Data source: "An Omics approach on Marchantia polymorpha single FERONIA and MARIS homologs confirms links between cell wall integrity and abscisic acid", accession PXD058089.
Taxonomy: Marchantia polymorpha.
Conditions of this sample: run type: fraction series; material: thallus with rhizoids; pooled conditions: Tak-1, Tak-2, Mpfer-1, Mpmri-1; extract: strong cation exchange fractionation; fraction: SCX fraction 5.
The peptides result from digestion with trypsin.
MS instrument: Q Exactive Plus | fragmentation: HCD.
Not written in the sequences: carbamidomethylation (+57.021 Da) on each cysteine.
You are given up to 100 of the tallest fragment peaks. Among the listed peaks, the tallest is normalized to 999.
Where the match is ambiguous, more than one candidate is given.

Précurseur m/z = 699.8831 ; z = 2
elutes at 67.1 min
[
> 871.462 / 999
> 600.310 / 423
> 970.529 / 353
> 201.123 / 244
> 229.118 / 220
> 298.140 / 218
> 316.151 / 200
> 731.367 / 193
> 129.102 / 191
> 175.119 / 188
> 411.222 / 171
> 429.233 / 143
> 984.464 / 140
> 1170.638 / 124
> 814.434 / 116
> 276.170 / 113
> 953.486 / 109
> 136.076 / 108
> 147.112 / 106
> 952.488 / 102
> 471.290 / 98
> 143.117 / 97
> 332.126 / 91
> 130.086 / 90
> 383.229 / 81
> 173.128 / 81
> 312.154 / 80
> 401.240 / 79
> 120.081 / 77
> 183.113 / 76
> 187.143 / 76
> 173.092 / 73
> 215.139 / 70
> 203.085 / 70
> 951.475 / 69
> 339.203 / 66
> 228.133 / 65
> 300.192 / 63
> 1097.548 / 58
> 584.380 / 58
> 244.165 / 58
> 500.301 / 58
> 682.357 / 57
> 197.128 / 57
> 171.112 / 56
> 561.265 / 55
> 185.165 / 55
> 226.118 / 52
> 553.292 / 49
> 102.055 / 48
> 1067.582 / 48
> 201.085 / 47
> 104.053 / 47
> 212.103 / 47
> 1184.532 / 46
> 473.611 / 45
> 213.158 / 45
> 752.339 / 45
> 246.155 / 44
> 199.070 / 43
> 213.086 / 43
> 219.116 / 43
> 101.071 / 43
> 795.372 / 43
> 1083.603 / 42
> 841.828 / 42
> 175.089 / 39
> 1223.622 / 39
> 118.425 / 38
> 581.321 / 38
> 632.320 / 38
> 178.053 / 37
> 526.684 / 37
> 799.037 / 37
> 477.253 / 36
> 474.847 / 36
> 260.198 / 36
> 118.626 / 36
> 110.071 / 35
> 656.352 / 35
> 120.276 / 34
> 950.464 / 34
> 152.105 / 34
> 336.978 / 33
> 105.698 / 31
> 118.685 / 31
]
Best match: VESLVGLTPEAQR [0.99]
Molecular formula: C60H103N17O21; Calculated monoisotopic mass: 1397.7514 Da; Cleavages seen: 7 of 12; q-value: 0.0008; Observed mass: 1397.752 Da; Order taken from the database: V1-E2, L7-T8, P9-Q12
Identified fragments:
101.071  imm Q
102.055  imm E
143.117  internal GL-CO
171.112  internal GL
173.092  internal EA-CO
175.119  y(1)
185.165  internal LV-CO
187.143  internal LT-CO
197.128  internal LT-H2O
201.085  internal EA
201.123  a(2)
213.158  internal LV
215.139  internal LT
229.118  b(2)
298.140  b(3)-H2O
300.192  internal SLV
316.151  b(3)
401.240  a(4)
411.222  b(4)-H2O
429.233  b(4)
477.253  y(9)-NH3²⁺
600.310  y(5)
814.434  y(7)
871.462  y(8)
970.529  y(9)
1083.603  y(10)
1170.638  y(11)